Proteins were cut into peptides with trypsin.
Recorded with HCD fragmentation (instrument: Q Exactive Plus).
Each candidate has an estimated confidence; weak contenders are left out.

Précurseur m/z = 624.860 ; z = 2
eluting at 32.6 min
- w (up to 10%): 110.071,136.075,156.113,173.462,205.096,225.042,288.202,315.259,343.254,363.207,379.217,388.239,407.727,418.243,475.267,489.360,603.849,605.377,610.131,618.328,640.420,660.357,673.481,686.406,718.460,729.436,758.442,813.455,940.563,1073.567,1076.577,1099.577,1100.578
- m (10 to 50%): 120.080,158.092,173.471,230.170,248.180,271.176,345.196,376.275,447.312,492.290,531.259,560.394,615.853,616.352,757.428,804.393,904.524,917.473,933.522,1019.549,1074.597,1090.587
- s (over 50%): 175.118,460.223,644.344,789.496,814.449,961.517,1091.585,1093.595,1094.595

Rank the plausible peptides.
(tmt)-DDALLGFLR (very strong)

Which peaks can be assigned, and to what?
- 175.12: y1
- 288.20: y2
- 492.29: y4
- 605.38: y5
- 718.46: y6
- 789.50: y7
- 904.52: y8
- 345.20: b1
- 460.22: b2
- 531.26: b3
- 644.34: b4
- 757.43: b5
- 814.45: b6
- 961.52: b7
- 1074.60: b8
- 158.09: y1-NH3
- 271.18: y2-NH3
- 418.24: y3-NH3
- 475.27: y4-NH3
- 729.44: a5
- 933.52: a7
- 615.85: parent-H2O++
- 616.35: parent-NH3++
- 205.10: internal GF
- 120.08: immonium F
- 230.17: intact tag

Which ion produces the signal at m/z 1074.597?
The ion observed at m/z 1074.597 is b8. It represents the first 8 residues (DDALLGFL), charge 1+.

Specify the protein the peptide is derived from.
Uncharacterized protein (CTHT_0007220, G0RYM5, Chaetomium thermophilum), residues 220 to 228.

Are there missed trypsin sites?
No missed sites.